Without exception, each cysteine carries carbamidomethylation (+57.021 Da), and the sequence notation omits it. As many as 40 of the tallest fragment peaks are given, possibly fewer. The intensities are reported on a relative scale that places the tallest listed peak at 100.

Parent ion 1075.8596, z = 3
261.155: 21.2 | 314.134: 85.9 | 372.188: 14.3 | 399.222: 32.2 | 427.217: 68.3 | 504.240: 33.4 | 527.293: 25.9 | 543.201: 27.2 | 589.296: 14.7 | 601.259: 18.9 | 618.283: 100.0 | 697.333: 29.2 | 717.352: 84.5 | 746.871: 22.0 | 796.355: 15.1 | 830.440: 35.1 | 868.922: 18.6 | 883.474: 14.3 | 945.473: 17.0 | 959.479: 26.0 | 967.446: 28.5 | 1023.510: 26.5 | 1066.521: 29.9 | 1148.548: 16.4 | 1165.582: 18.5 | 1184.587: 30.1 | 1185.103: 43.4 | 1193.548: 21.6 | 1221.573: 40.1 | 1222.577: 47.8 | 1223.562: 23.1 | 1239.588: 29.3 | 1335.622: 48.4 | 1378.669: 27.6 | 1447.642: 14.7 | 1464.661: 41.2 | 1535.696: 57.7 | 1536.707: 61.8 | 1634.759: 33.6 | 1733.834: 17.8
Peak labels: y2 +NK = 261.155; y4 +NE = 504.240; y5 +N = 618.283; y6 +V = 717.352; y7 +I = 830.440; y8 +E = 959.479; y10 +FD = 1221.573; y11 +N = 1335.622; y12 +E = 1464.661; y13 +A = 1535.696; y14 +V = 1634.759; y15 +V = 1733.834; y25 2+ = 1378.669; b13 2+ = 697.333; b14 2+ +V = 746.871; y3-H2O = 372.188; y5-NH3 = 601.259; y12-NH3 = 1447.642; internal PES = 314.134; internal VVAE = 399.222; internal IPES = 427.217; internal PESND = 543.201; y10 isotope = 1222.577; y13 isotope = 1536.707
Sequence: (carb)-SEPIPESNDGPVKVVVAENFDEIVNNENK
Match probability: 75%
Lower-ranked matches: SEPIPESNDGPVK(carb)VVVAENFDEIVNNENK (confidence 25%)
Observed mass: 3224.557 Da

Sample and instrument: The analysed material came from Homo sapiens. The sample: strain: LoVo. The proteins underwent trypsin digestion. The experiment used HCD for fragmentation.